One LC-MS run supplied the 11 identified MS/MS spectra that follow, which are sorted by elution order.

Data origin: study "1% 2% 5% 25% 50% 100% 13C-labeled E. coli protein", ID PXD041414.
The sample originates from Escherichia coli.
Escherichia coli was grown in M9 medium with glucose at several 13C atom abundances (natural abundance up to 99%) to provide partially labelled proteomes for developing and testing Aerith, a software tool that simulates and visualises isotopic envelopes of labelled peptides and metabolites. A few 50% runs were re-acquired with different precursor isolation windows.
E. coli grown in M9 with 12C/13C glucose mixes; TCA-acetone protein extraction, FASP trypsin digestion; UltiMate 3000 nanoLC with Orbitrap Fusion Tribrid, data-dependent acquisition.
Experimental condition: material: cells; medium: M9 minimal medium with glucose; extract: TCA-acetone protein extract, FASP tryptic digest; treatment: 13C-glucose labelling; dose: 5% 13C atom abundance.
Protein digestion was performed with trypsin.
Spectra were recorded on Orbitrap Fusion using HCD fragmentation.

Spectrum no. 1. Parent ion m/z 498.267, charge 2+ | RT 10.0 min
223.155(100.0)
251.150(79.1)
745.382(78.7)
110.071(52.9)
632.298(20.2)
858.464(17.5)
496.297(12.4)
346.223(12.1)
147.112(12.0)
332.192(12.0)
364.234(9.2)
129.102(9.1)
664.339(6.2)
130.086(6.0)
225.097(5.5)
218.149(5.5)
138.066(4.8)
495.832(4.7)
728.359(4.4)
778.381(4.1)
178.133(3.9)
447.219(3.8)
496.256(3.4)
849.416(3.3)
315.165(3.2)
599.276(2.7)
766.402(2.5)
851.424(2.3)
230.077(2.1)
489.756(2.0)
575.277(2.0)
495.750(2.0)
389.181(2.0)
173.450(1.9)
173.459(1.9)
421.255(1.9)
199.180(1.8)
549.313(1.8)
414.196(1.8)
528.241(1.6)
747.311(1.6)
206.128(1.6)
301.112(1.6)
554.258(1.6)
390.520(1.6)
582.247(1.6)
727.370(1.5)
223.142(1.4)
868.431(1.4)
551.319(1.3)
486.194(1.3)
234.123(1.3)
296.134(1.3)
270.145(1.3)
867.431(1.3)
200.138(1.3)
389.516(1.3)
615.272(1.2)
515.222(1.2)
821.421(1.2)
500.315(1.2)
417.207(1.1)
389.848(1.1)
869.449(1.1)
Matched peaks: {"147.112": "y1", "218.149": "y2", "332.192": "y3", "447.219": "y4", "575.277": "y5", "632.298": "y6", "745.382": "y7", "858.464": "y8", "251.150": "b2", "364.234": "b3", "421.255": "b4", "549.313": "b5", "664.339": "b6", "778.381": "b7", "849.416": "b8", "129.102": "y1-H2O", "130.086": "y1-NH3", "200.138": "y2-H2O", "315.165": "y3-NH3", "615.272": "y6-NH3", "727.370": "y7-H2O", "728.359": "y7-NH3", "346.223": "b3-H2O", "223.155": "a2", "821.421": "a8", "489.756": "p-NH3^2", "230.077": "internal DN", "301.112": "internal GQD", "414.196": "internal IGQD", "110.071": "imm. H"}
Best candidate: HIIGQDNAK (confidence 0.99)
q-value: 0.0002; Precursor neutral mass: 994.519 Da

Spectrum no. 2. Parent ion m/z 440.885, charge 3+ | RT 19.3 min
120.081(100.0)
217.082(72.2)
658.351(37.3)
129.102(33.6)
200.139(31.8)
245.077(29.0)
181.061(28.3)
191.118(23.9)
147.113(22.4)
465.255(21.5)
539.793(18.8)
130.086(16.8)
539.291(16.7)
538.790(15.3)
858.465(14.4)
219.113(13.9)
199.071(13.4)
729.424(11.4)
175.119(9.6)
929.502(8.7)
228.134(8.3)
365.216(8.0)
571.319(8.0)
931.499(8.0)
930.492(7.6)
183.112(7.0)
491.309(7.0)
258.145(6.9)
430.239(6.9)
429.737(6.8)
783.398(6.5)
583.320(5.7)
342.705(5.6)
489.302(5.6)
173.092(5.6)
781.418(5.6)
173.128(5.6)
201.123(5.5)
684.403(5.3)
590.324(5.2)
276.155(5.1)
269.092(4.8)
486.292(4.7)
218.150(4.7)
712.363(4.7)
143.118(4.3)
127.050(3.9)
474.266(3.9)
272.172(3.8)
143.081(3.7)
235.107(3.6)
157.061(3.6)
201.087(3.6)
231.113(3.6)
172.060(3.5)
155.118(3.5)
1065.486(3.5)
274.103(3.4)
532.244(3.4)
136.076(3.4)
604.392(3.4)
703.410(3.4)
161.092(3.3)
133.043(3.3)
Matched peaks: {"147.113": "y1", "276.155": "y2", "486.292": "y4", "729.424": "y6", "365.216": "y6^2", "858.465": "y7", "429.737": "y7^2", "929.502": "y8", "465.255": "y8^2", "538.790": "y9^2", "245.077": "b2", "129.102": "y1-H2O", "130.086": "y1-NH3", "258.145": "y2-H2O", "217.082": "a2", "173.092": "internal AE-CO", "191.118": "internal FA-CO", "201.087": "internal AE", "219.113": "internal FA", "120.081": "imm. F", "430.239": "y7^2 M+1", "539.291": "y9^2 M+1", "539.793": "y9^2 M+2"}
Best candidate: DEFAESRPLEK (confidence 0.99)
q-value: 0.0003; Precursor neutral mass: 1319.633 Da

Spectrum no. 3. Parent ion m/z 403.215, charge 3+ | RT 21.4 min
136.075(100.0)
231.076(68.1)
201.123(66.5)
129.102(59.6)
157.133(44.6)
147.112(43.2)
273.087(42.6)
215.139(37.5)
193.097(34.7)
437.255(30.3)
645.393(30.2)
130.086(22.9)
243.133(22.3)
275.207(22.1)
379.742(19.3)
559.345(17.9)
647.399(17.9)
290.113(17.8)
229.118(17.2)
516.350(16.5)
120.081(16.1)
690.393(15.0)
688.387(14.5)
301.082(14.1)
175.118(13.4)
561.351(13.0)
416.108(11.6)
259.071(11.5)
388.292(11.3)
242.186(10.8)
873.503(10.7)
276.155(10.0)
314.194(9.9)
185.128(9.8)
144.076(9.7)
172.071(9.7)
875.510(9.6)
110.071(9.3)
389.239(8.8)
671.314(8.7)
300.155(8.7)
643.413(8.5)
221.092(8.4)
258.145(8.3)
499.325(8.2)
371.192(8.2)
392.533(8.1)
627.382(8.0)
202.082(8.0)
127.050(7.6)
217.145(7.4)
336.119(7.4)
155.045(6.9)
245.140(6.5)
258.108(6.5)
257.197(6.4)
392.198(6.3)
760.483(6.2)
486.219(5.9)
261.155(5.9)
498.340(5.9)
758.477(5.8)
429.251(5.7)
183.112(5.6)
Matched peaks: {"147.112": "y1", "275.207": "y2", "388.292": "y3", "516.350": "y4", "645.393": "y5", "758.477": "y6", "379.742": "y6^2", "873.503": "y7", "437.255": "y7^2", "172.071": "b2", "129.102": "y1-H2O", "130.086": "y1-NH3", "257.197": "y2-H2O", "498.340": "y4-H2O", "499.325": "y4-NH3", "627.382": "y5-H2O", "314.194": "y5-H2O^2", "155.045": "b2-NH3", "144.076": "a2", "336.119": "internal GYD", "371.192": "internal LEQ", "486.219": "internal DLEQ", "136.075": "imm. Y"}
Best candidate: NGYDLEQLKK (confidence 0.99)
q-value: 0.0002; Precursor neutral mass: 1206.623 Da

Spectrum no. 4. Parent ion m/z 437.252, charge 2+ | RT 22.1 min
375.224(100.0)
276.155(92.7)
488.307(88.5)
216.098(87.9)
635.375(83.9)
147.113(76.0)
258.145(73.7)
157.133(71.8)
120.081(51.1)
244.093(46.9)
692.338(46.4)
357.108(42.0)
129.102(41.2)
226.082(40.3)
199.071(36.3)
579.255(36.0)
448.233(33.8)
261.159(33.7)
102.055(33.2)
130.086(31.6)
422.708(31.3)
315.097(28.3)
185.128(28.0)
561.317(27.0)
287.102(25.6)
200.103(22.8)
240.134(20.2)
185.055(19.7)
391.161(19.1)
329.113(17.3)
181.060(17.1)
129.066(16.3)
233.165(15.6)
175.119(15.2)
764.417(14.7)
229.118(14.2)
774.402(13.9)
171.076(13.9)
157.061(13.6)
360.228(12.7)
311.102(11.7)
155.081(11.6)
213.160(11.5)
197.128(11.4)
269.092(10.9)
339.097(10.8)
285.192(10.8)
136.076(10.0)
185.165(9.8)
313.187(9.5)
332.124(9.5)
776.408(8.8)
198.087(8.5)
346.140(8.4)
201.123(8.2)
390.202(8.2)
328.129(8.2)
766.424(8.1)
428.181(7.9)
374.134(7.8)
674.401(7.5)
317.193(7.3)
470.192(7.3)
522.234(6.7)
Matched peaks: {"175.119": "y1", "317.193": "y3", "448.233": "y4", "561.317": "y5", "674.401": "y6", "129.066": "b2", "200.103": "b3", "313.187": "b4", "285.192": "a4"}
Best candidate: AGALIMAAR (confidence 0.90)
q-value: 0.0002; Precursor neutral mass: 872.489 Da

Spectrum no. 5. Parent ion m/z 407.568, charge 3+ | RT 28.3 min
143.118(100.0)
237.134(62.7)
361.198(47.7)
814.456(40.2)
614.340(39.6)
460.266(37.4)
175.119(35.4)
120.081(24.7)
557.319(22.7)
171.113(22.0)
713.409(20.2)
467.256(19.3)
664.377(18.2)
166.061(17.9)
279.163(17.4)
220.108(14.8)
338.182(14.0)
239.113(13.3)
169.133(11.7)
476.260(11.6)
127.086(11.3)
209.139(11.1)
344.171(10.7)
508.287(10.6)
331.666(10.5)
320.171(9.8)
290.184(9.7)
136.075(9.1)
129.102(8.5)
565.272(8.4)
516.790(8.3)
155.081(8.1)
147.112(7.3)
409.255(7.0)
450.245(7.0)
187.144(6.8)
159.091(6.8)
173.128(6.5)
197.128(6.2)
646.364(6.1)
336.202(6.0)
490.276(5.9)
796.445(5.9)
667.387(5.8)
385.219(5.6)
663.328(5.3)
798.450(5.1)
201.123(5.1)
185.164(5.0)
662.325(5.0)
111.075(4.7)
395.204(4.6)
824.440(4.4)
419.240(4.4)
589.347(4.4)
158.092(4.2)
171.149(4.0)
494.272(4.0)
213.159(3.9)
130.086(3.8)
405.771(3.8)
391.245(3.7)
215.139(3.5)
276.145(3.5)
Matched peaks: {"175.119": "y1", "361.198": "y2", "460.266": "y3", "557.319": "y4", "279.163": "y4^2", "614.340": "y5", "713.409": "y6", "814.456": "y7", "476.260": "y8^2", "171.113": "b2", "508.287": "b5", "664.377": "b7", "158.092": "y1-NH3", "344.171": "y2-NH3", "796.445": "y7-H2O", "467.256": "y8-H2O^2", "516.790": "y9-H2O^2", "490.276": "b5-H2O", "589.347": "b6-H2O", "646.364": "b7-H2O", "143.118": "a2", "127.086": "internal GP-CO", "155.081": "internal GP", "169.133": "internal PV-CO", "173.128": "internal TV-CO", "197.128": "internal PV", "201.123": "internal TV", "209.139": "internal VH-CO", "237.134": "internal VH", "239.113": "internal HT", "320.171": "internal VHT-H2O", "336.202": "internal VVH", "338.182": "internal VHT", "395.204": "internal HTVG", "159.091": "imm. W"}
Best candidate: AVVHTVGPVWR (confidence 0.99)
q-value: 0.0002; Precursor neutral mass: 1219.682 Da

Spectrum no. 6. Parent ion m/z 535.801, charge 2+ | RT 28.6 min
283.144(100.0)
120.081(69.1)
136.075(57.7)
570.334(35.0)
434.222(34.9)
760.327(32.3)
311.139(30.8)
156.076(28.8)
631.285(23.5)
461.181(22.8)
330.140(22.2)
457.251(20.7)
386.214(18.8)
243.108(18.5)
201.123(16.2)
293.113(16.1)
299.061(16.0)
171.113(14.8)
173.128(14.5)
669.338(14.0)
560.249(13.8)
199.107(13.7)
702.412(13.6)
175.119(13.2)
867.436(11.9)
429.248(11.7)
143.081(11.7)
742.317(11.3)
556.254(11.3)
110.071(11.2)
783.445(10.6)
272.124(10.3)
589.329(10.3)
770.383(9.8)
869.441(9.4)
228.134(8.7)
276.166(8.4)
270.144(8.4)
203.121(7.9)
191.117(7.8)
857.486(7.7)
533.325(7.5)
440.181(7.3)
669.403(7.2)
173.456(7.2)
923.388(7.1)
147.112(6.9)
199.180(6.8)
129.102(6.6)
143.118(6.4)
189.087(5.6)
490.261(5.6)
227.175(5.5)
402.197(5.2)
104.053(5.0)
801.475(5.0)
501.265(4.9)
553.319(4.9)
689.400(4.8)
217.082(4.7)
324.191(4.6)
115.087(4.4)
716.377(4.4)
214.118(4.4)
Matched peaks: {"175.119": "y1", "386.214": "y4", "457.251": "y5", "570.334": "y6", "669.403": "y7", "783.445": "y8", "402.197": "b4", "501.265": "b5", "270.144": "b3-H2O"}
Best candidate: SSLNVLAPGGR (confidence 0.90)
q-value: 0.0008; Precursor neutral mass: 1069.587 Da
Likely interfering peptide: LSPTLAM[Oxidation]YR/2 at m/z 534.28, with b2 201.123, y4 556.254, y5 669.338, y6 770.383, y7 867.436

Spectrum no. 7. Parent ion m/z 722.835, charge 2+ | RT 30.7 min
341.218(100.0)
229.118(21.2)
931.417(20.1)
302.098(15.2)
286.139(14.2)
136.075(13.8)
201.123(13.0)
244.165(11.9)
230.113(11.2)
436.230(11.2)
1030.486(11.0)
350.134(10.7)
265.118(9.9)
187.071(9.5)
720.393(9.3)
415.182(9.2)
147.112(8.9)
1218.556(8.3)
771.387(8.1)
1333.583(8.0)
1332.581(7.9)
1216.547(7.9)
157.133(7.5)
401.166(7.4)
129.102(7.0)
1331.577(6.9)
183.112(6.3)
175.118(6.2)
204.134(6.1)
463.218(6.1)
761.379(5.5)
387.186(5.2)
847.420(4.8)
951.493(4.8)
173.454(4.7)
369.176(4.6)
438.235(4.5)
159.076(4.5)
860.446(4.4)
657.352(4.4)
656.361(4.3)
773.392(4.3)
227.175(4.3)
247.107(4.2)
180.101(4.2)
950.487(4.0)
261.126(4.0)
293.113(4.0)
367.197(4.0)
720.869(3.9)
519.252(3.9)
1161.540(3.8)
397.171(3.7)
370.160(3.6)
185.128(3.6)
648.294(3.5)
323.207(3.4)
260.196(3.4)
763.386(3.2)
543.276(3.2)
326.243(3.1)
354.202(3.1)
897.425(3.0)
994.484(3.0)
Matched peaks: {"147.112": "y1", "244.165": "y2", "341.218": "y3", "543.276": "y5", "656.361": "y6", "771.387": "y7", "931.417": "y8", "1030.486": "y9", "1216.547": "y11", "1331.577": "y12", "229.118": "b2", "286.139": "b3", "415.182": "b4", "129.102": "y1-H2O", "323.207": "y3-H2O", "438.235": "y4-H2O", "397.171": "b4-H2O", "201.123": "a2", "387.186": "a4", "159.076": "internal GE-CO", "187.071": "internal GE", "302.098": "internal DGE", "401.166": "internal DGEV", "1332.581": "y12 M+1", "1333.583": "y12 M+2"}
Best candidate: IDGEVC[Carbamidomethyl]DLSDPPK (confidence 0.99)
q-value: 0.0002; Precursor neutral mass: 1443.655 Da

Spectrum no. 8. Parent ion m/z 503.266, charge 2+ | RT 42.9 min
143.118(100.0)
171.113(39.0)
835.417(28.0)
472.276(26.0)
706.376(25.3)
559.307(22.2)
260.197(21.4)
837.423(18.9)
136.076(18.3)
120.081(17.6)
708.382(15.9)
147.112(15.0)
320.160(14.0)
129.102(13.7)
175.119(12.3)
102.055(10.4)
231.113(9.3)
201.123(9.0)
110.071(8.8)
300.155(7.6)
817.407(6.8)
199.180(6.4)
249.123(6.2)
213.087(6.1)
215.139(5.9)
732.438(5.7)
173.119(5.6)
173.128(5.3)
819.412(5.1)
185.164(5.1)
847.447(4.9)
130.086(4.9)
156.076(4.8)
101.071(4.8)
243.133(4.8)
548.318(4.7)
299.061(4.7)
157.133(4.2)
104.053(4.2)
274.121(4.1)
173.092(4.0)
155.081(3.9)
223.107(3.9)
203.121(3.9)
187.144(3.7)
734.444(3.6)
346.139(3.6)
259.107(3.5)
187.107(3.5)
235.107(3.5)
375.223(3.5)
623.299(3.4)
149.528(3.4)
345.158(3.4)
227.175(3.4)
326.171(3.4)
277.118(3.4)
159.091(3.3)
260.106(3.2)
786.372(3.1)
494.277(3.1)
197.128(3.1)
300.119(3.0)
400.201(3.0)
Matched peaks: {"147.112": "y1", "260.197": "y2", "375.223": "y3", "472.276": "y4", "559.307": "y5", "706.376": "y6", "835.417": "y7", "171.113": "b2", "300.155": "b3", "129.102": "y1-H2O", "130.086": "y1-NH3", "817.407": "y7-H2O", "143.118": "a2", "213.087": "internal PD", "215.139": "internal LE-CO", "235.107": "internal FS", "243.133": "internal LE", "249.123": "internal EF-CO", "259.107": "internal EF-H2O", "277.118": "internal EF", "300.119": "internal SPD", "326.171": "internal PDL", "102.055": "imm. E", "120.081": "imm. F"}
Best candidate: GLEFSPDLK (confidence 0.99)
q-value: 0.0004; Precursor neutral mass: 1004.517 Da

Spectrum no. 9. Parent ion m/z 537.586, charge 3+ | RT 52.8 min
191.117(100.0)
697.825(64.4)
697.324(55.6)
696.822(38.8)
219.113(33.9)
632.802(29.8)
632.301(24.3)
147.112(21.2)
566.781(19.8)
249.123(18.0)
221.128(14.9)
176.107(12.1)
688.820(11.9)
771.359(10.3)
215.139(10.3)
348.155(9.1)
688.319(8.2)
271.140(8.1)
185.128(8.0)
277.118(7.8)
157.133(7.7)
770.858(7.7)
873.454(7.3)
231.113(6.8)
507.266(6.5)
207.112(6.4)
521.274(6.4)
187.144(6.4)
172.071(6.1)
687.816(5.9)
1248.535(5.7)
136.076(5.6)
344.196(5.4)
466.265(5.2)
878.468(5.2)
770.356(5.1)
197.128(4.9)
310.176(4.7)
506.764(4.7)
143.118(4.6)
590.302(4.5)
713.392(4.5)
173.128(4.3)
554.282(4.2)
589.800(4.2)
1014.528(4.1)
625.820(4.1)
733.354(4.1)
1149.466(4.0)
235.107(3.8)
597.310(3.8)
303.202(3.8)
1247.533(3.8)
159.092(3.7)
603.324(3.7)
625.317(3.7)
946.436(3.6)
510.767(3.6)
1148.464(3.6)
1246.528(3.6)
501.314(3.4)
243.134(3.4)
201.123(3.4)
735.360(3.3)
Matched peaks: {"147.112": "y1", "303.202": "y3", "521.274": "y5", "733.354": "y7", "566.781": "y10^2", "632.301": "y11^2", "696.822": "y12^2", "770.356": "y13^2", "219.113": "b2", "348.155": "b3", "687.816": "y12-H2O^2", "191.117": "a2", "159.092": "imm. W", "632.802": "y11^2 M+1", "688.319": "y12-H2O^2 M+1", "688.820": "y12-H2O^2 M+2", "697.324": "y12^2 M+1", "697.825": "y12^2 M+2", "770.858": "y13^2 M+1", "771.359": "y13^2 M+2"}
Best candidate: AFEMGWRPDMSGVK (confidence 0.99)
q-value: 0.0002; Precursor neutral mass: 1609.736 Da

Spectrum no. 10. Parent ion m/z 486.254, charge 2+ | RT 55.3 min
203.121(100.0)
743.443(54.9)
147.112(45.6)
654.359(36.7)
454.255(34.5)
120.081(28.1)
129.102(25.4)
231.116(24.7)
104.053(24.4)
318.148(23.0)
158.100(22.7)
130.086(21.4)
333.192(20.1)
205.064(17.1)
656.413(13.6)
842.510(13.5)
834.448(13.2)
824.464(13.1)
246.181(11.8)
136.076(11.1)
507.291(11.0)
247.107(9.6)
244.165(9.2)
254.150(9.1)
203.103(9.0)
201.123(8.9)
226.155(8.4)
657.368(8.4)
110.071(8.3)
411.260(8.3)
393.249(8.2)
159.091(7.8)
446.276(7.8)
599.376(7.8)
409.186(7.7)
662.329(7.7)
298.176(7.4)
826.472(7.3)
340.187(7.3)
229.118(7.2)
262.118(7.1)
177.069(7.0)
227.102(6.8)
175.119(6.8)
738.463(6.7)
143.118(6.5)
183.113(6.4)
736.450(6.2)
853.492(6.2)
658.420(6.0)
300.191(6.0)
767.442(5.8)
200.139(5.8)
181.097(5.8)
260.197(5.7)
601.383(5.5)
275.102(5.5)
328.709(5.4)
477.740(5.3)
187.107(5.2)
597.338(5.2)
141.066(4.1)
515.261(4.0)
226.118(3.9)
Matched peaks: {"147.112": "y1", "246.181": "y2", "393.249": "y3", "507.291": "y4", "254.150": "y4^2", "654.359": "y5", "767.442": "y6", "824.464": "y7", "205.064": "b2", "318.148": "b3", "129.102": "y1-H2O", "130.086": "y1-NH3", "141.066": "b2-CH4SO", "515.261": "b5-CH4SO", "662.329": "b6-CH4SO", "177.069": "a2", "454.255": "p-CH4SO^2", "477.740": "p-NH3^2", "409.186": "internal FNF", "104.053": "imm. M", "120.081": "imm. F"}
Best candidate: M[Oxidation]GLFNFVK (confidence 0.99)
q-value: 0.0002; Precursor neutral mass: 970.493 Da

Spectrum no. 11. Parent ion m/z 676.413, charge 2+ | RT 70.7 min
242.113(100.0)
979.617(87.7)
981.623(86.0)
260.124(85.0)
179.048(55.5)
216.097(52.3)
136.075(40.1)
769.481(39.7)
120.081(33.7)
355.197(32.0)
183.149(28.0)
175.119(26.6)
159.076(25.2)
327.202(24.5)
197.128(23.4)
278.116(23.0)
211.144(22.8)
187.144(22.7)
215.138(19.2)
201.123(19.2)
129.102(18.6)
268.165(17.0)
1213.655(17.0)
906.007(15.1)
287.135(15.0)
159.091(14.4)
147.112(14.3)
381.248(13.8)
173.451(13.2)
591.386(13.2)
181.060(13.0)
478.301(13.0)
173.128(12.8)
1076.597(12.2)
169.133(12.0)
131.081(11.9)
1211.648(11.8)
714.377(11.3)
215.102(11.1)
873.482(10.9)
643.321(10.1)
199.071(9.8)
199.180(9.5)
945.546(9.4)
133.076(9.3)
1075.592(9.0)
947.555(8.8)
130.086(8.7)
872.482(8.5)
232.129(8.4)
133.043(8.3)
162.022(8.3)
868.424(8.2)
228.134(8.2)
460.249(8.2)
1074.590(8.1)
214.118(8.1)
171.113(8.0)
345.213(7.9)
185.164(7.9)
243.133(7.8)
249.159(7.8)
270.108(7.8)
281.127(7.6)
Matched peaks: {"147.112": "y1", "769.481": "y7", "979.617": "y9", "159.076": "b2", "260.124": "b3", "129.102": "y1-H2O", "130.086": "y1-NH3", "242.113": "b3-H2O", "355.197": "b4-H2O", "131.081": "a2", "232.129": "a3", "268.165": "internal PAV", "381.248": "internal LPAV", "478.301": "internal PLPAV", "591.386": "internal PLPAVI"}
Best candidate: SATLPLPAVILEK (confidence 0.90)
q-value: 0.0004; Precursor neutral mass: 1350.811 Da